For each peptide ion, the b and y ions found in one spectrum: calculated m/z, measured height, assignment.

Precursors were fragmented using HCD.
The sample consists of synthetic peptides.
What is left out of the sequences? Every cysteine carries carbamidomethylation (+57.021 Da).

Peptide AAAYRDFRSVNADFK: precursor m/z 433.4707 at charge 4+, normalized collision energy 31
143.081 17 b2
147.113 37 y1
294.181 88 y2
409.208 3 y3
452.234 1 y11^3+
480.245 2 y4
506.588 6 y12^3+
519.759 3 b9^2+
530.267 38 y13^3+
533.283 3 b5
542.283 49 y9^2+
553.946 32 y14^3+
569.294 2 b10^2+
594.288 1 y5
599.796 2 y10^2+
626.315 7 b11^2+
648.310 100 b6
661.834 1 b12^2+
719.347 2 b13^2+
780.389 1 y7

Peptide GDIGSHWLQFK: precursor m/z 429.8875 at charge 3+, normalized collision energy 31
147.113 49 y1
173.056 26 b2
286.140 2 b3
294.181 43 y2
422.240 17 y3
429.735 79 y6^2+
473.251 26 y7^2+
501.761 100 y8^2+
535.324 35 y4
558.303 24 y9^2+
615.817 1 y10^2+
721.403 66 y5
858.462 9 y6
945.494 2 y7
1002.516 8 y8

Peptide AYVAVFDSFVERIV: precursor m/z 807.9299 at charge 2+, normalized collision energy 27
118.086 15 y1
235.108 70 b2
334.176 95 b3
387.271 17 y3
405.213 79 b4
425.245 25 y7^2+
504.282 28 b5
516.314 17 y4
615.382 18 y5
651.350 10 b6
692.848 9 b12^2+
762.451 17 y6
849.483 33 y7
964.510 45 y8
1111.578 100 y9
1210.647 30 y10
1281.684 42 y11
1380.752 11 y12

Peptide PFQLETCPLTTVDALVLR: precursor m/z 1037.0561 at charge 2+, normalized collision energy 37
175.119 32 y1
245.128 59 b2
288.203 9 y2
373.187 100 b3
387.271 9 y3
486.271 12 b4
571.393 68 y5
615.314 9 b5
686.420 8 y6
987.583 18 y9
1197.720 71 y11
1357.751 21 y12
1458.798 28 y13
1587.841 15 y14

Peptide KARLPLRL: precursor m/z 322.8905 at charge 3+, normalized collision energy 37
132.102 61 y1
288.203 48 y2
401.287 36 y3
419.785 25 y7^2+
498.340 100 y4
611.424 25 y5

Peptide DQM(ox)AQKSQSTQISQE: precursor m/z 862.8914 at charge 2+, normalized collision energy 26
244.093 14 b2
276.119 52 y2
363.151 100 y3
391.128 24 b3
462.165 15 b4
467.208 4 b8^2+
476.235 30 y4
561.248 4 b10^2+
590.224 29 b5
604.294 19 y5
625.278 53 b11^2+
667.831 11 y12^2+
681.820 49 b12^2+
705.341 8 y6
718.319 10 b6
725.336 14 b13^2+
741.349 7 y13^2+
789.365 14 b14^2+
792.373 8 y7
805.351 13 b7
920.432 4 y8
933.409 34 b8
1007.464 7 y9
1020.441 19 b9
1121.489 21 b10
1135.559 14 y10
1249.548 30 b11
1263.618 6 y11
1334.655 10 y12
1362.632 57 b12
1449.664 15 b13

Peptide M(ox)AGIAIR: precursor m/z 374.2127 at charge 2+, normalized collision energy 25
175.119 14 y1
219.080 25 b2
236.666 1 y4^2+
276.101 7 b3
288.203 16 y2
359.240 48 y3
389.185 2 b4
460.222 1 b5
472.324 16 y4
529.346 100 y5
600.383 36 y6